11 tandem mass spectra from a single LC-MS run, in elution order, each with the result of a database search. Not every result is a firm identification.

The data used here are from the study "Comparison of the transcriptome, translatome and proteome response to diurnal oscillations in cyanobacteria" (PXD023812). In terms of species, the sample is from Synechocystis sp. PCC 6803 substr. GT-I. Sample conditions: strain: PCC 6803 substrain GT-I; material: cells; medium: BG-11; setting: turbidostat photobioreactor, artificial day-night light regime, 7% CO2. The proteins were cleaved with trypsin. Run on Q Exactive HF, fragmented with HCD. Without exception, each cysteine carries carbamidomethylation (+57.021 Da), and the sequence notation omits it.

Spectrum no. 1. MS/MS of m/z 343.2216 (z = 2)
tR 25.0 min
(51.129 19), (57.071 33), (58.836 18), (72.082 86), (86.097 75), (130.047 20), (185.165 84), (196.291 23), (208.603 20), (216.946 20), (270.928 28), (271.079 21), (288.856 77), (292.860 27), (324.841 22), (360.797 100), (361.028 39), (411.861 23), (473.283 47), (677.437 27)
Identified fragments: 72.082 -> Imm-V; 86.097 -> Imm-L/I; 185.165 -> a_2; 473.283 -> y_5
Ranked matches:
1) IVGGIAR | 50%

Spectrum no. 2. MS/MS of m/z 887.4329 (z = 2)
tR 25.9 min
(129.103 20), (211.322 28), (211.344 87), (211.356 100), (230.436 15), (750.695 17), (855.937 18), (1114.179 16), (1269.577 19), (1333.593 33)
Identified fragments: 129.103 -> a_2; 1269.577 -> y_11-CH4SO; 1333.593 -> y_11
Ranked matches:
1) GVVGKPEELSPM[Oxidation]EEEK | 60%

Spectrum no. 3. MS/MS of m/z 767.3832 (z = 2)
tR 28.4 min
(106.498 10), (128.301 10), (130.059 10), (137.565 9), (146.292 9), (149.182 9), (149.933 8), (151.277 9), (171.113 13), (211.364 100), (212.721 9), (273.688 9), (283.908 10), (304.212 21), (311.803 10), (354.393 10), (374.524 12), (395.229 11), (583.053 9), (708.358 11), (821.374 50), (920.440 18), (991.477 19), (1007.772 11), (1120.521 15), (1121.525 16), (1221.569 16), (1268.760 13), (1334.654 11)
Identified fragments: -
Ranked matches: unassigned

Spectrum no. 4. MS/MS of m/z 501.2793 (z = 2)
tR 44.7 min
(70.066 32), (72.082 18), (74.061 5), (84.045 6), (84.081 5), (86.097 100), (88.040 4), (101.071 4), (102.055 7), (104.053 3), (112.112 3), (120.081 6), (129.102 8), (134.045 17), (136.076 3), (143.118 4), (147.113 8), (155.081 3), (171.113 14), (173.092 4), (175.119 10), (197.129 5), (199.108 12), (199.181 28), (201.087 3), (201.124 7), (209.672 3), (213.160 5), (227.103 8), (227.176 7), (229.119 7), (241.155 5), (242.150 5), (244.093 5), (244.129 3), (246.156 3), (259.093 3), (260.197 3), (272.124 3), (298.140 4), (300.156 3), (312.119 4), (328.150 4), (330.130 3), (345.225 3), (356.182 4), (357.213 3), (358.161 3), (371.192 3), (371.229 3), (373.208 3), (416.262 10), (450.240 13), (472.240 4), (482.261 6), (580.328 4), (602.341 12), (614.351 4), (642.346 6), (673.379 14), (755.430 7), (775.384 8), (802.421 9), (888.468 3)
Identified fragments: 84.081 -> Imm-K-NH3; 86.097 -> Imm-L/I; 88.040 -> Imm-D; 134.045 -> y_1; 199.181 -> a_2; 227.176 -> b_2; 229.119 -> y_2-H2O; 357.213 -> internal-LDK; 472.240 -> internal-DKLD; 642.346 -> y_6-H2O; 755.430 -> b_7; 775.384 -> y_7; 888.468 -> y_8
Ranked matches:
1) LLDKLDGLD | 55%

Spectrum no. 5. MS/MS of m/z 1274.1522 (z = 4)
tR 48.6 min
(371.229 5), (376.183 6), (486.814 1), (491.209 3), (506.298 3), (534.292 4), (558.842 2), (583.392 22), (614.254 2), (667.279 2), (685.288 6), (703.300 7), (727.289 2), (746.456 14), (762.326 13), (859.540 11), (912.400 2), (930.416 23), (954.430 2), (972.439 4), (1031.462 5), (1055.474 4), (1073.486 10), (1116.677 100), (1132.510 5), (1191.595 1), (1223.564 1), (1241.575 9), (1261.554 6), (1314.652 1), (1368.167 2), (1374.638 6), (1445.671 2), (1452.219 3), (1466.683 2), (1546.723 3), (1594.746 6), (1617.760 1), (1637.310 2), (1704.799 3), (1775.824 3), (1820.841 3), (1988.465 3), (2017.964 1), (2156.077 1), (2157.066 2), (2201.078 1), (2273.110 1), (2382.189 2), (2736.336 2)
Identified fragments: -
Ranked matches: no peptide assigned

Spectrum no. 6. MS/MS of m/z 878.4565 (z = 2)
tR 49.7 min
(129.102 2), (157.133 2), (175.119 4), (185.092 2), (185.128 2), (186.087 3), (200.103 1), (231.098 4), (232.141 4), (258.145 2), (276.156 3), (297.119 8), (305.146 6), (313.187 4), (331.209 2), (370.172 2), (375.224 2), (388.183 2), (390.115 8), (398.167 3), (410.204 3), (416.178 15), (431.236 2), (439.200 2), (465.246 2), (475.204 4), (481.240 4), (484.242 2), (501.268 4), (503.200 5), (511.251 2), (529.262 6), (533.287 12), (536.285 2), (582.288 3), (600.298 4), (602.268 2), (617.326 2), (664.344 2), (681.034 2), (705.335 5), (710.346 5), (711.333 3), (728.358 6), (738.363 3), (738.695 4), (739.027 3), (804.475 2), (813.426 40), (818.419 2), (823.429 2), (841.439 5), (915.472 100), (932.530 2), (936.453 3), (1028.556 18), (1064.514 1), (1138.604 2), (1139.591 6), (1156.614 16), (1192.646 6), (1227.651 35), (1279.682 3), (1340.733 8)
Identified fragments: -
Ranked matches: unknown

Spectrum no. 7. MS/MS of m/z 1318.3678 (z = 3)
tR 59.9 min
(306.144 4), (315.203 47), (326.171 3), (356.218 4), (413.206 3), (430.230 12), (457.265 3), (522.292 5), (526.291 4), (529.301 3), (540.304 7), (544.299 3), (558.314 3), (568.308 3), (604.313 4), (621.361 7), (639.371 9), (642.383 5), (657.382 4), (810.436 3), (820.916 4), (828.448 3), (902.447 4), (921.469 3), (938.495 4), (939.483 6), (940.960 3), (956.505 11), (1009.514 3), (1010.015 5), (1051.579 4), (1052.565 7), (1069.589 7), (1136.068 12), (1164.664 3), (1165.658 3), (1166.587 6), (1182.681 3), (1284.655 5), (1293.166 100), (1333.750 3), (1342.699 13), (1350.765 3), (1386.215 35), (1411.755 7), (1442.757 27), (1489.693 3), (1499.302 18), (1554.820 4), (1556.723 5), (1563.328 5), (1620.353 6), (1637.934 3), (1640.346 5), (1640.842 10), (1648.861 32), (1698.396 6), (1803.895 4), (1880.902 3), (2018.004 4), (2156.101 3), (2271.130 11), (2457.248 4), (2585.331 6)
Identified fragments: 315.203 -> y_3; 356.218 -> b_3; 413.206 -> y_4-NH3; 430.230 -> y_4; 457.265 -> b_4; 529.301 -> y_5; 540.304 -> b_5-H2O; 558.314 -> b_5; 568.308 -> internal-PGVSQV; 639.371 -> b_6-H2O; 642.383 -> y_6; 657.382 -> b_6; 810.436 -> b_8-H2O; 820.916 -> y_15²⁺; 828.448 -> b_8; 902.447 -> y_16²⁺; 938.495 -> b_9-H2O; 939.483 -> b_9-NH3; 956.505 -> b_9; 1009.514 -> y_18²⁺; 1010.015 -> y_18²⁺ iso1; 1051.579 -> b_10-H2O; 1052.565 -> b_10-NH3; 1069.589 -> b_10; 1164.664 -> b_11-H2O; 1165.658 -> b_11-NH3; 1166.587 -> y_21²⁺; 1182.681 -> b_11; 1284.655 -> y_24-NH3²⁺; 1293.166 -> y_24²⁺; 1342.699 -> y_25²⁺; 1350.765 -> b_13-H2O; 1386.215 -> y_26²⁺; 1411.755 -> y_12; 1442.757 -> y_27²⁺; 1499.302 -> y_28²⁺; 1554.820 -> y_29-NH3²⁺; 1563.328 -> y_29²⁺; 1620.353 -> y_30²⁺; 1640.346 -> y_31-NH3²⁺; 1640.842 -> y_31-NH3²⁺ iso1; 1648.861 -> y_31²⁺; 1698.396 -> y_32²⁺; 1803.895 -> y_16; 2018.004 -> y_18; 2585.331 -> y_24
Ranked matches:
1) LLETTVGNQLLSVPGVSQVTLYGGDERQEQVLVDPAK | 99%
Molecular formula: C173H286N46O59 | Error: +0.6 ppm | Source protein: Cation or drug efflux system protein (slr0794, Q55935) | Residues: 165-201 | Order taken from the database: L1-E3, P14-V16, S17-V19, T20-L21, G23-D25, E26-V31, P35-K37

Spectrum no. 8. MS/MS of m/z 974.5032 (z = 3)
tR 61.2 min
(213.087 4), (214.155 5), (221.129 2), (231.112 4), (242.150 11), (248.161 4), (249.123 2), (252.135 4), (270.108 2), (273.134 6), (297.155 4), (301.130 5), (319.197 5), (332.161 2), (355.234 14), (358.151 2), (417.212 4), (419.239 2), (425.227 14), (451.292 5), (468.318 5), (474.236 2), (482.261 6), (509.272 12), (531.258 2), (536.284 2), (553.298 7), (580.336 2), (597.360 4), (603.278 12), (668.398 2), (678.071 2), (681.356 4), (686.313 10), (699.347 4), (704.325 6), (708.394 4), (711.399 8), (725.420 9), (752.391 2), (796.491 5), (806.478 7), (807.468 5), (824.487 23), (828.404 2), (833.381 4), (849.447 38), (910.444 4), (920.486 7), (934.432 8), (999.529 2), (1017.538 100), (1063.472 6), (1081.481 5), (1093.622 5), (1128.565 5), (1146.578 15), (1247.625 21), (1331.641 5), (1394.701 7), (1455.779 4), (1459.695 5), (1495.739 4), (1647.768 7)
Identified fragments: 214.155 -> a_2; 221.129 -> internal-TF-CO; 231.112 -> internal-TF-H2O; 242.150 -> b_2; 248.161 -> y_2; 249.123 -> internal-TF; 297.155 -> internal-PAQ; 319.197 -> y_3; 355.234 -> b_3; 417.212 -> internal-PTAF; 425.227 -> y_8²⁺; 451.292 -> b_4-NH3; 468.318 -> b_4; 474.236 -> internal-PTAFG; 482.261 -> y_4; 509.272 -> y_10²⁺; 531.258 -> internal-PAQAY; 536.284 -> internal-PAPAQA; 553.298 -> y_5; 580.336 -> b_5-NH3; 597.360 -> b_5; 603.278 -> internal-PTAFGE; 668.398 -> b_6; 681.356 -> y_6; 708.394 -> b_7-NH3; 725.420 -> b_7; 752.391 -> y_7; 796.491 -> a_8; 806.478 -> b_8-H2O; 807.468 -> b_8-NH3; 824.487 -> b_8; 849.447 -> y_8; 920.486 -> y_9; 999.529 -> y_10-H2O; 1017.538 -> y_10; 1093.622 -> b_11; 1128.565 -> y_11-H2O; 1146.578 -> y_11; 1247.625 -> y_12; 1394.701 -> y_13; 1495.739 -> y_14
Ranked matches:
1) QLLIEAGVPTAFGETFTEPAPAQAYATK | 99%
Molecular formula: C134H205N31O42 | Error: +0.7 ppm | Source protein: Phosphoribosylamine--glycine ligase (purD, P74232) | Residues: 110-137 | Order taken from the database: Q1-L2, P9-A11, F12-E14, T27-K28

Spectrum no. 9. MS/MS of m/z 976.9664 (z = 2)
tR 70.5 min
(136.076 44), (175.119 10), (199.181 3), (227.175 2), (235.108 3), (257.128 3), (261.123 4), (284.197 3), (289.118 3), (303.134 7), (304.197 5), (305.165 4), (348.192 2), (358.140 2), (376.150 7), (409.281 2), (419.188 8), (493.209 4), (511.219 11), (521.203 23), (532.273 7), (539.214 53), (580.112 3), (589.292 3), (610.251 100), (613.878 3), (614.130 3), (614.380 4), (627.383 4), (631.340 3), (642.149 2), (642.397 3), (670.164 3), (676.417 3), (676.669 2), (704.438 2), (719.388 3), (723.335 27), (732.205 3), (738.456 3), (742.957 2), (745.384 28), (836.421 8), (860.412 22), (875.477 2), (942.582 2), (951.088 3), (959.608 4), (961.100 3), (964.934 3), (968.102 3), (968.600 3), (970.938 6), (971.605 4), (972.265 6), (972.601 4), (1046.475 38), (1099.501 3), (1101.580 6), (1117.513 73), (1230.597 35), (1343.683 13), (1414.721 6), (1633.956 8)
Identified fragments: -
Ranked matches: unidentified

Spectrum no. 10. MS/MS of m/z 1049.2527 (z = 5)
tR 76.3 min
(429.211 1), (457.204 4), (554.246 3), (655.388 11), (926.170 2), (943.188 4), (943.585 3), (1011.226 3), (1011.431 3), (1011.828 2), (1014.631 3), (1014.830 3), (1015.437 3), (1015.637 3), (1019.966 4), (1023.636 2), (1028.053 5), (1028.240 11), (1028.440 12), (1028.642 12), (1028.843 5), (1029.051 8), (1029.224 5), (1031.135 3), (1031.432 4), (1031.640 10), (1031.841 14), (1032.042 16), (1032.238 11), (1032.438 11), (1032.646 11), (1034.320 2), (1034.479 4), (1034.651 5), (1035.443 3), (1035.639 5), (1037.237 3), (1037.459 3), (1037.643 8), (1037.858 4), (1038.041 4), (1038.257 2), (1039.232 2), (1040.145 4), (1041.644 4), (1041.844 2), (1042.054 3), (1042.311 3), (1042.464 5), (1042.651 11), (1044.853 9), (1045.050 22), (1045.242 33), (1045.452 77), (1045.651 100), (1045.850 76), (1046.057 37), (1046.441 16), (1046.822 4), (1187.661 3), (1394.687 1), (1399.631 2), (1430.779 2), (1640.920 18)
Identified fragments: -
Ranked matches: unassigned

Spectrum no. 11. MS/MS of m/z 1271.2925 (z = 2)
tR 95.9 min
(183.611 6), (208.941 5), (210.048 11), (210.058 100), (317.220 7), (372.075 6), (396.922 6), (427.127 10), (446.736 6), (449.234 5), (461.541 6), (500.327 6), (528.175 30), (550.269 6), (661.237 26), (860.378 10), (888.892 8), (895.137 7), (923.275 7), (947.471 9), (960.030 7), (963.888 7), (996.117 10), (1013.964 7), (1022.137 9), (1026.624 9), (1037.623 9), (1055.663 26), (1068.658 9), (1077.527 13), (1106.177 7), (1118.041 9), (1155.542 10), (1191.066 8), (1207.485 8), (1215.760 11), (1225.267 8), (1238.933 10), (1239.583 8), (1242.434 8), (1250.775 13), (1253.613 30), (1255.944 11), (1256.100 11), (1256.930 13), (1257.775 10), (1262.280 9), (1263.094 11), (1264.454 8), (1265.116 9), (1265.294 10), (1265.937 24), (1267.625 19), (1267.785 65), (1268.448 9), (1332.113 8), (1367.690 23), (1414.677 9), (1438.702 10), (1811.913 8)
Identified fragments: -
Ranked matches: unassigned